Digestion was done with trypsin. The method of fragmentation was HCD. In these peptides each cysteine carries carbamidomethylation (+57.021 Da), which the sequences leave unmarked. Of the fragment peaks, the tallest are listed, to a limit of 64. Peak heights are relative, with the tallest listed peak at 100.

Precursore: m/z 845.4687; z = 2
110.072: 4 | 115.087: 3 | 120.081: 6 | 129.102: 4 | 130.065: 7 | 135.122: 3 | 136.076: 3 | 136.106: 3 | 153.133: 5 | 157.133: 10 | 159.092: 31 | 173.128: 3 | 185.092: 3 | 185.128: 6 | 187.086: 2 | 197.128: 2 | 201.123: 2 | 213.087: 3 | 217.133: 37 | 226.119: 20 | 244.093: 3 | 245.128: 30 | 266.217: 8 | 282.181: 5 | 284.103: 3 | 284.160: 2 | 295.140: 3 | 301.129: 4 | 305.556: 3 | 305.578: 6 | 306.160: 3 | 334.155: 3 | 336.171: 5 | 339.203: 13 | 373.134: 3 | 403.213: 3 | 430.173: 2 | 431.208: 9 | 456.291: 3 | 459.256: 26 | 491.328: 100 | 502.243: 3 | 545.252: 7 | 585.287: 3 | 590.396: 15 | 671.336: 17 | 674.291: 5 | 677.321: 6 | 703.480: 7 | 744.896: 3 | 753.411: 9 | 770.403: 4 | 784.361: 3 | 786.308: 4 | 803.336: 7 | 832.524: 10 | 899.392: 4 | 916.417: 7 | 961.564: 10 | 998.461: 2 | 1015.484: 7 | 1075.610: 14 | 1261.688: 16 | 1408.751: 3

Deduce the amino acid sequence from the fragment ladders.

Neutral mass 1688.923 Da (precursor m/z 845.4687, 2+).

y ladder, read from the C-terminal end, beginning with water plus a proton (19.018):
y1 153.133: +134.115 = K(+6.02)
y2 266.217: +113.084 = L/I
y4 491.328: +225.111 = a gap (could be P + Q, in either order)
y5 590.396: +99.068 = V
y6 703.480: +113.084 = L/I
y7 832.524: +129.044 = E
y8 961.564: +129.040 = E
y9 1075.610: +114.046 = N
y10 1261.688: +186.078 = W
y11 1408.751: +147.063 = F
From the last y ion to the whole peptide (MH+): 281.18 = a gap, left open

The b series goes from the N-terminus, and its starting value is a proton (1.007):
b2 185.128: +184.121 = a gap (could be A + L/I, in either order)
b3 282.181: +97.053 = P

Combined: [184.121]PFWNEELV[225.111]LK[Label:13C(6)]. These steps give only the mass of each gap. L is written for L/I.

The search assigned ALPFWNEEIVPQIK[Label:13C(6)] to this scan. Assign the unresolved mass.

184.121 Da is AL, whose residues add up to 184.121.
225.111 Da is PQ, whose residues add up to 225.111.
The peptide's calculated mass is 1688.923 Da.

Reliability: very high, 99%
Matched peaks: immonium F at 120.081, y1-H2O at 135.122, y1-NH3 at 136.106, y1 at 153.133, a2 at 157.133, immonium W at 159.092, b2 at 185.128, internal-VP at 197.128, internal-PF-CO at 217.133, internal-PQ at 226.119, internal-NE at 244.093, internal-PF at 245.128, y2 at 266.217, b3 at 282.181, internal-WN at 301.129, internal-FW-CO at 306.160, internal-FW at 334.155, internal-PQI at 339.203, internal-NEE at 373.134, internal-WNE at 430.173, internal-PFW at 431.208, y4 at 491.328, internal-PFWN at 545.252, y5 at 590.396, internal-PFWNE at 674.291, y6 at 703.480, y12-NH3²⁺ at 744.896, y12²⁺ at 753.411, internal-PFWNEE at 803.336, y7 at 832.524, y8 at 961.564, y9 at 1075.610, y10 at 1261.688, y11 at 1408.751